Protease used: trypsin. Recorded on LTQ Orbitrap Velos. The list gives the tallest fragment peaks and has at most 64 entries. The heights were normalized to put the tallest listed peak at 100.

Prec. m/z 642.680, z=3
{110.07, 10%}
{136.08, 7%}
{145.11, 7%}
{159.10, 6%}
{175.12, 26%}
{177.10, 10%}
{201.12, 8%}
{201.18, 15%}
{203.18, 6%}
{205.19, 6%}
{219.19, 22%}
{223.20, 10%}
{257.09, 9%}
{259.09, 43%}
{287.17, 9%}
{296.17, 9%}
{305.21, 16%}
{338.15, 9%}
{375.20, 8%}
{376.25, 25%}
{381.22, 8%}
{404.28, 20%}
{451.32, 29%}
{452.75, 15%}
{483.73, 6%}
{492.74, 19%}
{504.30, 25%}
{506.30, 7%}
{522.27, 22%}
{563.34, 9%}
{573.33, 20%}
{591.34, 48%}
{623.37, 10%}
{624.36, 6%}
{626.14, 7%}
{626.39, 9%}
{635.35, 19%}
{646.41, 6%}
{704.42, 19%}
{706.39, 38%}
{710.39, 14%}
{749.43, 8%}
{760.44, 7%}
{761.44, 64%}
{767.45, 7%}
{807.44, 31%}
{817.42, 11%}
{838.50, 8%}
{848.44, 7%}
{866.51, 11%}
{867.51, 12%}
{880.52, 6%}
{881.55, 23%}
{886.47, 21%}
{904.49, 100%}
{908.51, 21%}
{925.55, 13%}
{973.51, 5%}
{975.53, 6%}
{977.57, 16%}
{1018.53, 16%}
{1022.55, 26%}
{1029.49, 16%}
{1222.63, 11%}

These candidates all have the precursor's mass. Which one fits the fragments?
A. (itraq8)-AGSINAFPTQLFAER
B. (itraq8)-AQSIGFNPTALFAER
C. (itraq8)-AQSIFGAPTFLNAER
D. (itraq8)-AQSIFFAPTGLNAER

Chosen: B ((itraq8)-AQSIGFNPTALFAER). Matched b and y fragment ions: 5 for A, 17 for B, 9 for C and 7 for D.

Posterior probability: 99%
Annotation: y1+ = 175.12, internal SI = 201.12, cleaved tag = 305.21, y3+ = 375.20, b1+ = 376.25, y8++ = 452.75, b2+ = 504.30, y4+ = 522.27, a3+ = 563.34, b3-H2O+ = 573.33, b3+ = 591.34, y5+ = 635.35, b4+ = 704.42, y6+ = 706.39, b5+ = 761.44, y7+ = 807.44, a6+ = 880.52, y8-H2O+ = 886.47, y8+ = 904.49, b6+ = 908.51, y9+ = 1018.53, b7+ = 1022.55, y11+ = 1222.63